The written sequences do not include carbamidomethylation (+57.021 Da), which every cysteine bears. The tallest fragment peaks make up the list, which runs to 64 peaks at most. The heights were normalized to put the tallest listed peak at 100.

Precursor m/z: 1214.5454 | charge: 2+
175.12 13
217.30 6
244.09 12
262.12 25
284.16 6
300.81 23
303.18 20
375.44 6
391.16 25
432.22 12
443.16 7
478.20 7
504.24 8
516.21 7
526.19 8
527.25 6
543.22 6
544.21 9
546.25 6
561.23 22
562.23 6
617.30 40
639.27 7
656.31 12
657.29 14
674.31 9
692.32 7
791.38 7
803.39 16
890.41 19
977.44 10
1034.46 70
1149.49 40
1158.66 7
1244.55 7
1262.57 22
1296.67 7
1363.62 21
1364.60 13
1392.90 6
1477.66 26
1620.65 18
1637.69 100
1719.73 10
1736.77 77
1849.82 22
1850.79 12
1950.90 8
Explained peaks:
175.12	y1 +R
303.18	y2 +Q
432.22	y3 +E
617.30	y5 +GQ
803.39	y6 +W
890.41	y7 +S
977.44	y8 +S
1034.46	y9 +G
1149.49	y10 +D
1262.57	y11 +L
1363.62	y12 +T
1477.66	y13 +N
1637.69	y14 +C
1736.77	y15 +V
1849.82	y16 +I
1950.90	y17 +T
262.12	b2 +FN
391.16	b3 +E
478.20	b4 +S
692.32	b6 +TI
791.38	b7 +V
1244.55	y11-H2O
1620.65	y14-NH3
1719.73	y15-NH3
561.23	b5-H2O
674.31	b6-H2O
1850.79	b17-H2O
244.09	NE internal
Proposed peptide: FNESTIVCNTLDGSSWGQEQR
Assignment confidence: confident, 99%
Not ruled out: n/a
Mods: only the fixed ones
Chemical formula: C101H154N30O38S
Calculated mass: 2427.0761 Da
Error: +0.1 ppm
Bonds covered: 18 of 20
Species: Rattus norvegicus
Stretches of unproven order: F1-N2, G17-Q18

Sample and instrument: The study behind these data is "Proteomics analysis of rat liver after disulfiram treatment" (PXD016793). Biological source: Rattus norvegicus. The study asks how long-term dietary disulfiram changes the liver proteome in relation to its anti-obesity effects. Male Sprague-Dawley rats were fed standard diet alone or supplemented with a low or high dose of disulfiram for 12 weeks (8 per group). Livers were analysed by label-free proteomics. Sample details: strain: Sprague-Dawley; material: liver; treatment: none (standard diet alone); dose: 0 mg/kg body weight; medium: standard diet; time: 12 weeks. Proteins were proteolysed with trypsin. Instrument = Q Exactive; fragmentation = HCD.